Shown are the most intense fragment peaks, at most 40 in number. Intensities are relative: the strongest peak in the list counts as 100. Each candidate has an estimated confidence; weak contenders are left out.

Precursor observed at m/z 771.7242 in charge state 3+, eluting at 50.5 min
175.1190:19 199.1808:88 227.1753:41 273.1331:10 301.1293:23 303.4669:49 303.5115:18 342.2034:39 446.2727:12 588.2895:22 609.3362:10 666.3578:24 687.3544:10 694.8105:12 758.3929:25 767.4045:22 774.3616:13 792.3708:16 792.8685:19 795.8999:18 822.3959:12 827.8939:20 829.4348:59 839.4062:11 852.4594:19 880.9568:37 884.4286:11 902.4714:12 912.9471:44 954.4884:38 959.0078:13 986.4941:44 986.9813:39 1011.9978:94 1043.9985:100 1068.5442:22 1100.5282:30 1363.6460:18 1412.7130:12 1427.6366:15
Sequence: ILDFGLARPAESEM[Oxidation]TGYVATR
Estimated confidence: 0.99
Chemical formula: C101H161N27O33S | Precursor error: +1.6 ppm | Explained intensity: 65% | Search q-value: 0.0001 | Source protein: Mitogen-activated protein kinase p38b (p38b, O61443) | Residues: 169-189 | Organism: Drosophila melanogaster | Precursor neutral mass: 2312.151 Da | Residues whose order the peaks leave open: P9-M14, V18-T20
Fragment ions: 175.1190 (y1) | 199.1808 (a2) | 227.1753 (b2) | 342.2034 (b3) | 446.2727 (y4) | 609.3362 (y5) | 666.3578 (y6) | 767.4045 (y7) | 792.3708 (y14(2+)) | 792.8685 (y14(2+) 13C) | 795.8999 (y15-64(2+)) | 827.8939 (y15(2+)) | 884.4286 (y16(2+)) | 912.9471 (y17(2+)) | 954.4884 (y18-64(2+)) | 986.4941 (y18(2+)) | 1011.9978 (y19-64(2+)) | 1043.9985 (y19(2+)) | 1068.5442 (y20-64(2+)) | 1100.5282 (y20(2+)) | 1363.6460 (y13-64) | 1427.6366 (y13)

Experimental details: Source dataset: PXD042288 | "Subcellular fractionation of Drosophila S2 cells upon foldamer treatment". Species sampled: Drosophila melanogaster. The study examines how synthetic foldamers that mimic double-stranded DNA affect the chromatin-bound proteome, with a focus on interference with the origin recognition complex. Drosophila cells were grown with 10 µM foldamer or without foldamer for 48 h, then separated into subcellular fractions for proteomic comparison. Sample conditions: material: cultured cells; medium: Schneider's Drosophila medium; time: 48 h. Proteins were proteolysed with trypsin. Recorded with HCD fragmentation (instrument: Q Exactive HF).